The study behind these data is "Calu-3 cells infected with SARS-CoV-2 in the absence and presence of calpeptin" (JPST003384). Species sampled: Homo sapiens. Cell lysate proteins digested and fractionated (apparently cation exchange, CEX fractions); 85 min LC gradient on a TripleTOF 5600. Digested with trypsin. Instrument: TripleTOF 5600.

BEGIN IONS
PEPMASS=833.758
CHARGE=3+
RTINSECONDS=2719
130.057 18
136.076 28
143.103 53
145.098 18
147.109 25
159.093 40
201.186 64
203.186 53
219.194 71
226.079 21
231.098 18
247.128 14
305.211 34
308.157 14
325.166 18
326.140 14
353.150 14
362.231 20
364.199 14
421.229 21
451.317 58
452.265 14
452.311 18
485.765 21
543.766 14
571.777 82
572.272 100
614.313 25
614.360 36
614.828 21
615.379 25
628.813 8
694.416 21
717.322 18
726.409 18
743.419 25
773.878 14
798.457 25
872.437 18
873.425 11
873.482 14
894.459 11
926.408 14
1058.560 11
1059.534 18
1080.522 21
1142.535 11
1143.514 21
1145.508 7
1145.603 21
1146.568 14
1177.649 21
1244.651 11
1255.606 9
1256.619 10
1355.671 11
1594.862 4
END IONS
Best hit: (itraq8)-GHDLNEDGLVSWEEYK(itraq8)
P(correct): 99%
Modifications: an iTRAQ 8-plex tag on the N-terminus and an iTRAQ 8-plex tag on K16 | Backbone bonds with an ion: 9 of 15 | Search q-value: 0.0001
Assigned peaks: 451.317 y1, 743.419 y3, 1058.560 y5, 1244.651 y7, 362.231 b1, 614.313 b3, 364.199 b4++, 421.229 b5++, 1142.535 b8, 571.777 b8++, 1255.606 b9, 726.409 y3-NH3, 136.076 immonium Y, 159.093 immonium W, 305.211 tag ion, 1256.619 b9 13C